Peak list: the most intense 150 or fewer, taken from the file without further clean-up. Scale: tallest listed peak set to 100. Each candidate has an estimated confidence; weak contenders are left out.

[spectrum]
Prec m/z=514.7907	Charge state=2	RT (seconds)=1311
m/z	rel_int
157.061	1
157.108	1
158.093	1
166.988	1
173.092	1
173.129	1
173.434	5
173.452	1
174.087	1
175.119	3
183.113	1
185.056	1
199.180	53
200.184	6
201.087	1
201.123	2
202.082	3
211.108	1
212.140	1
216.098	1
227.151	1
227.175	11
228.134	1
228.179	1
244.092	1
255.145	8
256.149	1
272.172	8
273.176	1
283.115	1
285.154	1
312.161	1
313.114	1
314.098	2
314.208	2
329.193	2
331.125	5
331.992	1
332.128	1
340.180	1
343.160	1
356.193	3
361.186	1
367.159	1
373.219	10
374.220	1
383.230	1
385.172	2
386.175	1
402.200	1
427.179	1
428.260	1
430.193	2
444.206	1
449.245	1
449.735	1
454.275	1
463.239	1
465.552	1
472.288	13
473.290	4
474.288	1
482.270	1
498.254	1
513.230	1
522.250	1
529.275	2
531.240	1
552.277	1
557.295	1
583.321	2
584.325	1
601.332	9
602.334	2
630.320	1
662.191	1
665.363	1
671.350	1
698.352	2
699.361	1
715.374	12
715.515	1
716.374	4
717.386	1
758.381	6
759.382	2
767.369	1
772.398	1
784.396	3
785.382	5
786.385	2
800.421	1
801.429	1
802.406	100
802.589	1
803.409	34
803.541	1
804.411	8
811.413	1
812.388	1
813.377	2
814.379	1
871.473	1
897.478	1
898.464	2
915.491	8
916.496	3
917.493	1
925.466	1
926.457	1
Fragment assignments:
| m/z | ion |
|---|---|
| 175.119 | y1 |
| 272.172 | y2 |
| 373.219 | y3 |
| 472.288 | y4 |
| 601.332 | y5 |
| 715.374 | y6 |
| 802.406 | y7 |
| 915.491 | y8 |
| 227.175 | b2 |
| 314.208 | b3 |
| 557.295 | b5 |
| 157.108 | y1-18 |
| 158.093 | y1-17 |
| 255.145 | y2-17 |
| 356.193 | y3-17 |
| 454.275 | y4-18 |
| 228.134 | y4-17^2 |
| 583.321 | y5-18 |
| 698.352 | y6-17 |
| 784.396 | y7-18 |
| 785.382 | y7-17 |
| 897.478 | y8-18 |
| 898.464 | y8-17 |
| 449.245 | y8-18^2 |
| 449.735 | y8-17^2 |
| 199.180 | a2 |
| 173.129 | IS-28 internal |
| 174.087 | SN-28 internal |
| 183.113 | IS-18 internal |
| 201.123 | IS internal |
| 202.082 | SN internal |
| 216.098 | NE-28 internal |
| 244.092 | NE internal |
| 313.114 | SNE-18 internal |
| 331.125 | SNE internal |
| 343.160 | NEV internal |
| 430.193 | SNEV internal |
| 444.206 | ISNE internal |
| 200.184 | a2 M+1 |
| 228.179 | b2 M+1 |
| 256.149 | y2-17 M+1 |
| 273.176 | y2 M+1 |
| 332.128 | SNE internal M+1 |
| 374.220 | y3 M+1 |
| 473.290 | y4 M+1 |
| 584.325 | y5-18 M+1 |
| 602.334 | y5 M+1 |
| 699.361 | y6-17 M+1 |
| 716.374 | y6 M+1 |
| 786.385 | y7-17 M+1 |
| 803.409 | y7 M+1 |
| 804.411 | y7 M+2 |
| 916.496 | y8 M+1 |
| 917.493 | y8 M+2 |
Shortlist:
1. LISNEVTPR [99%]
PTMs: none
Chemical formula: C44H77N13O15
Mass error: +0.6 ppm
Cleavages seen: 8 of 8
From protein: Fic family protein (CD630_15420, Q18C64)
Protein positions: 74-82
Measured neutral mass: 1027.567 Da
Stretches of unproven order: none

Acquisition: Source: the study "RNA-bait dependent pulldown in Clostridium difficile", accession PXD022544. Organism: Clostridioides difficile 630. Sample conditions: strain: 630; material: cell lysate; extract: RNA-bait pull-down eluate (streptavidin beads). Proteins were proteolysed with trypsin. Fragment spectra were generated by HCD and measured on Orbitrap Fusion.